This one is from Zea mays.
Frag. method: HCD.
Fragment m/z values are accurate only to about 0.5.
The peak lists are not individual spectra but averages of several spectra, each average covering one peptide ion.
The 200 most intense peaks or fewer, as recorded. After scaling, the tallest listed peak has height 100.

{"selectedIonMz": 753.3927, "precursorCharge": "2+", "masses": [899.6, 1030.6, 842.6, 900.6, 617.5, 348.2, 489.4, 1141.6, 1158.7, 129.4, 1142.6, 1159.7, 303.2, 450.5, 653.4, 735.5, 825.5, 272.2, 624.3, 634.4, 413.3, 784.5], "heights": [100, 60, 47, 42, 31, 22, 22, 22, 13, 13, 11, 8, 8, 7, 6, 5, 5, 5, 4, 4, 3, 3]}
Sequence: SFIQMGPQGALGATK (0.90)
PTMs: none
Chemical formula: C66H108N18O20S
Theoretical neutral mass: 1504.7708 Da
Share of listed intensity explained: 88%
Peak identities: {"489.4": "y5", "617.5": "y7", "842.6": "y9", "899.6": "y10", "450.5": "y10 2+", "1030.6": "y11", "1158.7": "y12", "348.2": "b3", "825.5": "y9-NH3", "1141.6": "y12-NH3", "900.6": "y10 M+1", "1142.6": "y12-NH3 M+1", "1159.7": "y12 M+1"}